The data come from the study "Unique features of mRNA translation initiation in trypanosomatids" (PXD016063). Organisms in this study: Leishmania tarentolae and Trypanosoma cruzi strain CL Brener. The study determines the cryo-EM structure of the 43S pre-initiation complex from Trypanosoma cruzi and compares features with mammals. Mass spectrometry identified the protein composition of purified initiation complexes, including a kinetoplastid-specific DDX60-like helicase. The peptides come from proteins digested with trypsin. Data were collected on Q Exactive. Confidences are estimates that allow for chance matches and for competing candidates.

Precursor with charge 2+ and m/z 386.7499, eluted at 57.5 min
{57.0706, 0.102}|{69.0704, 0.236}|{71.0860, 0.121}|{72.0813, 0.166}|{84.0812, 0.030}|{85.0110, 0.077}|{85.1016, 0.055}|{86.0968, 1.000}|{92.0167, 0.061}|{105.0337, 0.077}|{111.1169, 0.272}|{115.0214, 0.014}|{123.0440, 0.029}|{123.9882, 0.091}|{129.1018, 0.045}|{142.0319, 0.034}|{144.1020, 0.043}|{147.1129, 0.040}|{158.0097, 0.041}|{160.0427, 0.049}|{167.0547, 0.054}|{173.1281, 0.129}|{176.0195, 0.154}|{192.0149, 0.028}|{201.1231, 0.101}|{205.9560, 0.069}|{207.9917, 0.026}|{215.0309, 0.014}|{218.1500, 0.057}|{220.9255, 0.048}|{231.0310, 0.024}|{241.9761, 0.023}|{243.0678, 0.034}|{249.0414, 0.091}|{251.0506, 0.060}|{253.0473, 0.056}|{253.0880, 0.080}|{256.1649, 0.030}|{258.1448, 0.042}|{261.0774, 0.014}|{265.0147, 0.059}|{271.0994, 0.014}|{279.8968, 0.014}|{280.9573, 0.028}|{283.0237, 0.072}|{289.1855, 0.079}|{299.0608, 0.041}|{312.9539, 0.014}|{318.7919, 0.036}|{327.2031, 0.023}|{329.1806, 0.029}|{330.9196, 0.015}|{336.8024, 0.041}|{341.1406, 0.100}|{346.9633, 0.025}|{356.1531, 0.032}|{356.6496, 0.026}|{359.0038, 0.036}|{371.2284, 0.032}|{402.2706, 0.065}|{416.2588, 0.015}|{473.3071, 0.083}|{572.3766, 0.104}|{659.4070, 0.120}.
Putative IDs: {"ISVALAAK": 0.99}
Mods: none | Formula: C35H65N9O10 | Theoretical neutral mass: 771.4854 Da | Error: -0.2 ppm | Matched intensity: 45% | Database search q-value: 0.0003 | Protein: 40S ribosomal protein S25 (Tc00.1047053504105.94, Q4DTX6) | Position in protein: 77-84 | Protein's organism: Trypanosoma cruzi
Matched peaks:
immonium V	72.0813
immonium K-NH3	84.0812
immonium L/I	86.0968
y1-H2O	129.1018
y1	147.1129
a2	173.1281
b2	201.1231
y2	218.1500
ALA internal	256.1649
SVA internal	258.1448
y3	289.1855
ALAA internal	327.2031
b4	371.2284
y4	402.2706
y5	473.3071
y6	572.3766
y7	659.4070